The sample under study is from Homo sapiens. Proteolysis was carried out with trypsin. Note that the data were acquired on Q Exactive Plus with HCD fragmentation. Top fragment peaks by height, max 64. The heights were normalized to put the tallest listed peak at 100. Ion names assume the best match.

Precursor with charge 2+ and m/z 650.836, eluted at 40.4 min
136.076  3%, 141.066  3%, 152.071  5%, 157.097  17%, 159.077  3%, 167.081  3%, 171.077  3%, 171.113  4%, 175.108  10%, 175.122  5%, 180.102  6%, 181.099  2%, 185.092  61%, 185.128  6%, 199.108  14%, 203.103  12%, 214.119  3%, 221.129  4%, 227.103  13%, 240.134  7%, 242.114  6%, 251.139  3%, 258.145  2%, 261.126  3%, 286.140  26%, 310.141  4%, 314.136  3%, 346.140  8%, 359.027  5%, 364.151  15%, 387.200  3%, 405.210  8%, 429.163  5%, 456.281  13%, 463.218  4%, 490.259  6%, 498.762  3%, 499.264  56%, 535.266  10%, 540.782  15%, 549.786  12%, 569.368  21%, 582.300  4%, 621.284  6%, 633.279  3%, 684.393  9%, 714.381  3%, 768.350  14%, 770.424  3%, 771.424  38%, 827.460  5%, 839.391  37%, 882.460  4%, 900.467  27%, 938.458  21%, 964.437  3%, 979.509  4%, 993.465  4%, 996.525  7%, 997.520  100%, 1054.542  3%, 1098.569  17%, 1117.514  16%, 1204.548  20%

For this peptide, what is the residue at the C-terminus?
It is arginine (R).

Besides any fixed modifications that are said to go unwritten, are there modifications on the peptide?
Yes, namely a heavy SILAC label on R12.

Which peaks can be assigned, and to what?
141.066: int. GT-H2O; 159.077: int. GT; 171.113: int. LG; 175.108: a2; 181.099: int. TP-H2O; 185.092: b2-H2O; 185.128: y1; 199.108: int. TP; 203.103: b2; 227.103: int. PE; 286.140: b3-H2O; 314.136: int. PES; 429.163: int. PESD; 456.281: y4; 490.259: y9-H2O++; 499.264: y9++; 540.782: y10-H2O++; 549.786: y10++; 569.368: y5; 684.393: y6; 771.424: y7; 882.460: y8-H2O; 900.467: y8; 979.509: y9-H2O; 997.520: y9; 1098.569: y10

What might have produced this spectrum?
{"TTTPESDLGTLR[+10.0083]": 0.99}

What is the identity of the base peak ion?
That's y9 at m/z 997.520, in other words the last 9 residues (PESDLGTLR), charge 1+.

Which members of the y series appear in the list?
y1, y4, y5, y6, y7, y8, y9 and y10.

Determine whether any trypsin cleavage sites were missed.
None present.